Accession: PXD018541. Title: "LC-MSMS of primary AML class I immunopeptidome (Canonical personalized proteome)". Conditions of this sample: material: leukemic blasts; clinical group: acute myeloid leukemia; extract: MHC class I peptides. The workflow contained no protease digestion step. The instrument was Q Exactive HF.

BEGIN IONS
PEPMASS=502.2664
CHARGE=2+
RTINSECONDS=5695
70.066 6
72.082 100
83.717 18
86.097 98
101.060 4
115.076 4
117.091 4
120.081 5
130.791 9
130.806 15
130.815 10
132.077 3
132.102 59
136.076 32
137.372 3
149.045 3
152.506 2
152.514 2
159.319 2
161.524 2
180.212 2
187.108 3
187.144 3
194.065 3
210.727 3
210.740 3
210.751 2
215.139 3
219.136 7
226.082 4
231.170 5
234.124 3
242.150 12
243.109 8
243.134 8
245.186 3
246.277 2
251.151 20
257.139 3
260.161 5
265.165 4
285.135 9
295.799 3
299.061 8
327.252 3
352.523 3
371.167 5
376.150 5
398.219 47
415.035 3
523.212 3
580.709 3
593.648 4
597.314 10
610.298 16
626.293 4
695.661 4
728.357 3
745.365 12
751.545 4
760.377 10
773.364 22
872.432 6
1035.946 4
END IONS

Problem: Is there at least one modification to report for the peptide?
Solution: None.

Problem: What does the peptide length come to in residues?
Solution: Residue count: 8.

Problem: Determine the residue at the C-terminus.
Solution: L/I, leucine or isoleucine.

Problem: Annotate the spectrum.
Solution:
132.102  y(1) +L
231.170  y(2) +V
251.151  b(2) +LH
398.219  b(3) +F
610.298  b(5) +PD
773.364  b(6) +Y
872.432  b(7) +V
745.365  a(6)
257.139  internal HF-28
285.135  internal HF
376.150  internal PDY
70.066  imm. P
72.082  imm. V
86.097  imm. L/I
120.081  imm. F
136.076  imm. Y

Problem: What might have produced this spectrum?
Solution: LHFPDYVL [99%]

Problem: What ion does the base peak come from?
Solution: Peak m/z 72.082 -> imm. V: the immonium ion of valine.

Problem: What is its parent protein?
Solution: Kelch-like protein 15 (KLHL15, Q96M94), residues 590 to 597.